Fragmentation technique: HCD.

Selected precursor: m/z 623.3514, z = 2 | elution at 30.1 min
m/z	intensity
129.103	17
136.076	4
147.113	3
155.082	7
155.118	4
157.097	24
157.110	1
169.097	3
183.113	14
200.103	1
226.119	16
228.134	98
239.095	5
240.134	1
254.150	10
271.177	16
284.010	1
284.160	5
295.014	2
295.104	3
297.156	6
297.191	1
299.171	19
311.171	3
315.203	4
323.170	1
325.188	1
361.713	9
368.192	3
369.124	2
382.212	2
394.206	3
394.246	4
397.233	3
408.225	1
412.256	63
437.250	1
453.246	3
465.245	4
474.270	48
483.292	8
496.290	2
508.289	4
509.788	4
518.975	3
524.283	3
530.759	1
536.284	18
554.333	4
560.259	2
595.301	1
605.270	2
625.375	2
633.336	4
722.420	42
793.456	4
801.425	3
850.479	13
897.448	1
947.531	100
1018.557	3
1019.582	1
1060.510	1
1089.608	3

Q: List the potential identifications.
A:
1. GVAAPGAPAAAPPAK, probability 99%

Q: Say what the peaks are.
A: 147.113 -> y_1 | 315.203 -> y_3 | 412.256 -> y_4 | 483.292 -> y_5 | 554.333 -> y_6 | 722.420 -> y_8 | 361.713 -> y_8(2+) | 793.456 -> y_9 | 397.233 -> y_9(2+) | 850.479 -> y_10 | 947.531 -> y_11 | 474.270 -> y_11(2+) | 509.788 -> y_12(2+) | 1089.608 -> y_13 | 157.097 -> b_2 | 228.134 -> b_3 | 299.171 -> b_4 | 453.246 -> b_6 | 524.283 -> b_7 | 297.191 -> y_3-H2O | 394.246 -> y_4-H2O | 129.103 -> a_2 | 271.177 -> a_4 | 496.290 -> a_7 | 155.082 -> PG internal | 169.097 -> AP internal | 226.119 -> APG internal | 240.134 -> AAP internal | 297.156 -> AAPG internal | 311.171 -> APAA internal | 323.170 -> PGAP internal | 394.206 -> PGAPA internal | 408.225 -> PAAAP internal | 465.245 -> PGAPAA internal

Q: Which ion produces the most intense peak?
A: The m/z 947.531 peak is y_11, meaning the last 11 residues (PGAPAAAPPAK), charge 1+.

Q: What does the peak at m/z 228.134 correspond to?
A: The peak at m/z 228.134 is assigned to b_3, which represents the first 3 residues (GVA), charge 1+.